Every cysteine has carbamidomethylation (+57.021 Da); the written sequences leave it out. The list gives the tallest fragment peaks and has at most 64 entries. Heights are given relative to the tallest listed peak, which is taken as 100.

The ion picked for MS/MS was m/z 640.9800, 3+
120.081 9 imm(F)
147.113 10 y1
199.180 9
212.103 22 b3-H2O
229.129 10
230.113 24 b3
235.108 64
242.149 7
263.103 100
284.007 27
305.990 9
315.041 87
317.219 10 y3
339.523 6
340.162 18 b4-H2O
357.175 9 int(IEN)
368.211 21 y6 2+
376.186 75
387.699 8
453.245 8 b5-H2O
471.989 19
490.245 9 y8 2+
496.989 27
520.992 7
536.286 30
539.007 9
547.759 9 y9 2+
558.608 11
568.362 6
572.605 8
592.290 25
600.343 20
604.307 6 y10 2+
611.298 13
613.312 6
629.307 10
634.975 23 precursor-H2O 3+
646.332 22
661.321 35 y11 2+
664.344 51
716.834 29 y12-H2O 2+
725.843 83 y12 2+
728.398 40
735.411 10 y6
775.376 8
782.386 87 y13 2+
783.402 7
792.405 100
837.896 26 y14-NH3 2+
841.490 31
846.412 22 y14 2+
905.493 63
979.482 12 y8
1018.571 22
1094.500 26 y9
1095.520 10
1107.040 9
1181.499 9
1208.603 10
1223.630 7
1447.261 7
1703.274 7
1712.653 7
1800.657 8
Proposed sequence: AGTQIENIDEDFRDGLK [90%]
Mass error: -2.2 ppm
Share of listed intensity explained: 34%
Cleavages seen: 10 of 16
Measured neutral mass: 1919.918 Da
Stretches of unproven order: A1-T3, E10-D11, F12-D14, G15-L16

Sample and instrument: Taxonomy: Homo sapiens. Fragmentation was carried out by HCD.